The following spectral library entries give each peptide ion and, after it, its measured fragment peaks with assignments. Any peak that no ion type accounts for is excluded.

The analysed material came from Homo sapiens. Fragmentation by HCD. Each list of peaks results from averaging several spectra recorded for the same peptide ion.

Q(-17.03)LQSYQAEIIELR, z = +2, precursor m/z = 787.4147
101.071 (230) imm. Q
136.076 (239) imm. Y
175.119 (342) y1+
197.129 (265) a2+
198.088 (231) internal QS-H2O
200.103 (59) internal QA
216.098 (57) internal QS
223.108 (107) internal SY-CO
225.124 (174) b2+
242.150 (70) internal LQ
243.134 (45) internal EI
251.103 (56) internal SY
271.176 (42) y2-NH3+
288.204 (437) y2+
292.130 (80) internal YQ
325.187 (26) a3+
329.147 (70) internal QAE
353.183 (829) b3+
361.151 (47) internal QSY-H2O
379.161 (79) internal QSY
412.220 (103) a4+
417.246 (417) y3+
422.204 (999) b4-H2O+
440.215 (409) b4+
530.331 (407) y4+
575.283 (23) a5+
585.268 (243) b5-H2O+
603.280 (64) b5+
643.415 (366) y5+
666.348 (54) y11-H2O++
731.338 (48) b6+
754.449 (42) y6-H2O+
772.458 (377) y6+
802.377 (163) b7+
843.496 (804) y7+
953.538 (87) y8-H2O+
971.554 (685) y8+
1134.617 (199) y9+
1221.651 (254) y10+
1222.653 (327) y10+ M+1
Reliability: almost certain, 99%

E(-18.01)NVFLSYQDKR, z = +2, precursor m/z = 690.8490
120.081 (262) imm. F
136.076 (53) imm. Y
173.129 (18) internal LS-CO
175.120 (174) y1+
201.124 (28) internal LS
219.150 (19) internal VF-CO
226.083 (34) b2+
233.165 (77) internal FL-CO
247.145 (19) internal VF
261.161 (39) internal FL
297.157 (361) a3+
303.215 (393) y2+
325.152 (652) b3+
330.181 (12) internal FLS-H2O
348.192 (24) internal FLS
398.702 (57) y6++
418.242 (64) y3+
444.225 (186) a4+
455.244 (96) y7++
472.220 (459) b4+
528.779 (155) y8++
546.302 (129) y4+
578.313 (27) y9++
585.304 (67) b5+
654.327 (21) b6-H2O+
672.338 (37) b6+
681.849 (42) prec-H2O++
682.345 (61) prec-H2O++ M+1
709.365 (278) y5+
778.386 (24) y6-H2O+
779.370 (62) y6-NH3+
796.397 (999) y6+
892.455 (23) y7-NH3+
909.482 (479) y7+
1039.523 (12) y8-NH3+
1056.550 (191) y8+
Reliability: almost certain, 99%

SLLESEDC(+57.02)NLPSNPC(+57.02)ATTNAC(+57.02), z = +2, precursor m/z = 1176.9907
173.129 (108) a2+
179.049 (436) y1+
201.124 (175) b2+
243.134 (114) internal LE
250.086 (372) y2+
258.092 (79) internal PC(+57.02)
287.135 (92) internal TNA
299.136 (121) internal PSN
314.207 (128) b3+
329.129 (146) internal PC(+57.02)A
364.129 (160) y3+
388.188 (81) internal ATTN
390.108 (62) internal DC(+57.02)N
430.176 (160) internal PC(+57.02)AT
443.251 (146) b4+
448.151 (84) y4-NH3+
465.177 (144) y4+
503.193 (124) internal DC(+57.02)NL
512.272 (79) b5-H2O+
549.200 (63) y5-NH3+
556.220 (120) internal PSNPC(+57.02)
566.224 (106) y5+
627.256 (257) internal PSNPC(+57.02)A
637.261 (82) y6+
641.314 (76) b6-H2O+
645.267 (123) internal PC(+57.02)ATTN
774.353 (110) b7+
876.334 (84) y8-H2O+
877.321 (174) y8-NH3+
894.346 (999) y8+
916.381 (74) b8-H2O+
934.386 (72) b8+
1008.389 (81) y9+
1030.416 (93) b9-H2O+
1031.409 (105) b9-NH3+
1048.426 (163) b9+
1143.501 (149) b10-H2O+
1144.496 (172) b10-H2O+ M+1
1161.512 (536) b10+
1192.475 (594) y11+
Reliability: almost certain, 99%

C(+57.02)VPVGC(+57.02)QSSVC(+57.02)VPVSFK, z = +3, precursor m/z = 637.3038
101.071 (76) imm. Q
120.081 (81) imm. F
129.102 (97) y1-H2O+
133.043 (412) a1+
147.113 (81) y1+
169.134 (164) internal VP-CO
197.128 (127) internal VP
232.112 (997) a2+
254.150 (44) internal PVG
260.107 (449) b2+
284.160 (44) internal PVS
294.182 (43) y2+
381.213 (251) y3+
414.181 (101) internal PVGC(+57.02)
456.227 (150) b4+
513.249 (102) b5+
542.240 (113) internal PVGC(+57.02)Q
577.335 (999) y5+
629.271 (90) internal PVGC(+57.02)QS
673.284 (79) b6+
676.402 (165) y6+
825.912 (64) y15++
836.435 (482) y7+
935.506 (195) y8+
1022.536 (151) y9+
1109.563 (88) y10+
Reliability: almost certain, 99%